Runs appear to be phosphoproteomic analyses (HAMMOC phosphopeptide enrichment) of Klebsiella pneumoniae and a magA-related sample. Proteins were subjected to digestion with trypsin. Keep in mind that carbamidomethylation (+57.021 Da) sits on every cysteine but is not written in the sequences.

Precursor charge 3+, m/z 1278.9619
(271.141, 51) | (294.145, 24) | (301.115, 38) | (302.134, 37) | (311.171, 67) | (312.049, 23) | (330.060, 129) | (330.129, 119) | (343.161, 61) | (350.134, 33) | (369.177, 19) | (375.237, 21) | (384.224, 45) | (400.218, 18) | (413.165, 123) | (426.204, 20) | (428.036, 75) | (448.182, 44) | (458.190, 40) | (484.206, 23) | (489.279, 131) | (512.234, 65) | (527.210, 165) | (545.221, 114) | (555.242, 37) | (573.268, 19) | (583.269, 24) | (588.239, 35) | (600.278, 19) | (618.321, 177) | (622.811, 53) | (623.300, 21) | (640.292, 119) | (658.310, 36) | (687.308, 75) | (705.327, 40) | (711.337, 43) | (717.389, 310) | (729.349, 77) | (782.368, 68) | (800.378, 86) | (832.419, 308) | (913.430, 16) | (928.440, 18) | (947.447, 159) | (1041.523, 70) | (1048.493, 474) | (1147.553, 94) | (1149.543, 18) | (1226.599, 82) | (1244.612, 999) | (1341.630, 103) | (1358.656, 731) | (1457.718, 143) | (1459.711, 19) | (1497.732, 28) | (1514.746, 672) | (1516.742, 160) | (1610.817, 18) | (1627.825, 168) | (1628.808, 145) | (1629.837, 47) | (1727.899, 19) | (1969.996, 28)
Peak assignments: 375.24: y3, 489.28: y4, 618.32: y5, 717.39: y6, 832.42: y7, 947.45: y8, 1048.49: y9, 1147.55: y10, 1244.61: y11, 622.81: y11^2, 1358.66: y12, 1457.72: y13, 1514.75: y14, 1627.83: y15, 1970.00: y19, 330.13: b3, 458.19: b4, 545.22: b5, 658.31: b6, 729.35: b7, 800.38: b8, 928.44: b9, 1041.52: b10, 1226.60: y11-H2O, 1341.63: y12-NH3, 1497.73: y14-NH3, 1610.82: y15-NH3, 527.21: b5-H2O, 640.29: b6-H2O, 711.34: b7-H2O, 782.37: b8-H2O, 302.13: a3, 271.14: int. AAQ, 301.12: int. GAGD, 311.17: int. VNP, 343.16: int. DVQ, 350.13: int. YEG, 384.22: int. IAAQ, 400.22: int. QSIA
Peptide candidates:
1. DDVQSIAAQIYEGLSFGAGDAVIGVNPVTDDVENLSR, 0.99
Modifications: none
Calculated mass: 3833.8596 Da
Error: +1.1 ppm
Explained intensity: 83%
Cleavages seen: 22 of 36
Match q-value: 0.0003
Neutral mass: 3833.864 Da
Order taken from the database: D1-V3, Y11-A18, G19-V22, L35-R37